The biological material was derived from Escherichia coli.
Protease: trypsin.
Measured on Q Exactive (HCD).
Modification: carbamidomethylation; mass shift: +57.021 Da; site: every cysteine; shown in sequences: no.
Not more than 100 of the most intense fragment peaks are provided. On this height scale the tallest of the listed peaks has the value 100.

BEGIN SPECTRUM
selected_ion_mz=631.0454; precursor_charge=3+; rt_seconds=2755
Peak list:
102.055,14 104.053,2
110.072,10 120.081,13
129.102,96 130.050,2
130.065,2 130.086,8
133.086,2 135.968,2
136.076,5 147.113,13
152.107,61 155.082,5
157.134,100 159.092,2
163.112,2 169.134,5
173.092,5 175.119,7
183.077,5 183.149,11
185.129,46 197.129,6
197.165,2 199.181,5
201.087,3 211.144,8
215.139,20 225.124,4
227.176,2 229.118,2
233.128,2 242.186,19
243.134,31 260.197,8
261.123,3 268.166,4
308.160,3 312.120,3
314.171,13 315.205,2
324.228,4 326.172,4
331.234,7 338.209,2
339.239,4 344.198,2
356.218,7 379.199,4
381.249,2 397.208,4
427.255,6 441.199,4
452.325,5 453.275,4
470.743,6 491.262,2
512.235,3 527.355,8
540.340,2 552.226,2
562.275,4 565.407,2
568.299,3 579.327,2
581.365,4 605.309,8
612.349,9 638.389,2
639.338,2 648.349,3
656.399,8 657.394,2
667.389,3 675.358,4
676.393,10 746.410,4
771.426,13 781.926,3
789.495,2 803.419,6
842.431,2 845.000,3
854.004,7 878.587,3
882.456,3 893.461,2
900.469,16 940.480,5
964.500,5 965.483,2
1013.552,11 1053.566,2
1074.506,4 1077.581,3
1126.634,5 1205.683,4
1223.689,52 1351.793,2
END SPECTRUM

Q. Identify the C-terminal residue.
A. Lysine, symbol K.

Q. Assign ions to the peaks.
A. 147.113 = y1; 260.197 = y2; 331.234 = y3; 527.355 = y4; 656.399 = y5; 771.426 = y6; 900.469 = y7; 1013.552 = y8; 1126.634 = y9; 1223.689 = y10; 612.349 = y10^2+; 1351.793 = y11; 676.393 = y11^2+; 854.004 = y14^2+; 185.129 = b2; 314.171 = b3; 427.255 = b4; 540.340 = b5; 129.102 = y1-H2O; 130.086 = y1-NH3; 242.186 = y2-H2O; 638.389 = y5-H2O; 882.456 = y7-H2O; 1205.683 = y10-H2O; 667.389 = y11-H2O^2+; 845.000 = y14-H2O^2+; 157.134 = a2; 183.149 = internal PL-CO; 199.181 = internal LL-CO; 211.144 = internal PL; 215.139 = internal LE-CO; 225.124 = internal LE-H2O; 227.176 = internal LL; 243.134 = internal LE; 268.166 = internal K[Crotonyl]A; 308.160 = internal EK[Crotonyl]-H2O; 324.228 = internal PLL; 326.172 = internal EK[Crotonyl]; 338.209 = internal LEL-H2O; 339.239 = internal LKP; 356.218 = internal LEL; 379.199 = internal EK[Crotonyl]A-H2O; 381.249 = internal K[Crotonyl]AL; 397.208 = internal EK[Crotonyl]A; 441.199 = internal DEK[Crotonyl]; 452.325 = internal LLKP; 512.235 = internal DEK[Crotonyl]A; 568.299 = internal PLLED; 102.055 = immonium E

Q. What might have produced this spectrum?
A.
#1 ALELLKPLLEDEK[Crotonyl]ALK	99%

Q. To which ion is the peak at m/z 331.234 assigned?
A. For m/z 331.234, the assignment is y3: the last 3 residues (ALK), charge 1+.

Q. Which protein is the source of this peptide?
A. DNA polymerase I (polA, P00582), residues 401 to 416.

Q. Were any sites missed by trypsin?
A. No.